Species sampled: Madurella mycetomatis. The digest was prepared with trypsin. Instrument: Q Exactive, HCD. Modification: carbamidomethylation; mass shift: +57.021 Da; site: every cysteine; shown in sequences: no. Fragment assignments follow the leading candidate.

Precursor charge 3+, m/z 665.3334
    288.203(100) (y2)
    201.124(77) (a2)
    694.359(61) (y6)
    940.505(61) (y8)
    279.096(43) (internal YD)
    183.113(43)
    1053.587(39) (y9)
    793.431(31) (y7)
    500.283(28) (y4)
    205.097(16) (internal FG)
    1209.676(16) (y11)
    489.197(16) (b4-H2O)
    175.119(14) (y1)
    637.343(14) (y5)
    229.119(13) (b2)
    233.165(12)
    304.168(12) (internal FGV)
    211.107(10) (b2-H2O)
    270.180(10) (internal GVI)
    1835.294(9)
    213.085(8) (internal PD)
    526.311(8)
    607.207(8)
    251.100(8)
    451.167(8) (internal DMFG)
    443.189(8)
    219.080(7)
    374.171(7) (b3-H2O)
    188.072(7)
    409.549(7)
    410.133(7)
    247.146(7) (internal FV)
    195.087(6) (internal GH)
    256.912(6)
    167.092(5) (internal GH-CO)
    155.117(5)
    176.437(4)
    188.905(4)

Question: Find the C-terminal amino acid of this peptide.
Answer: Residue: arginine (R).

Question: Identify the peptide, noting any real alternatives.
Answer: EVYDMFGVIFVGHPDLR
P(correct): 99%

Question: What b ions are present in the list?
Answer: b2.

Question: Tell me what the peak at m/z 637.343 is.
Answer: Peak at m/z 637.343, assigned y5: the last 5 residues (HPDLR), charge 1+.

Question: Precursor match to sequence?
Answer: Theoretical m/z = 665.3329, thus error = +0.8 ppm.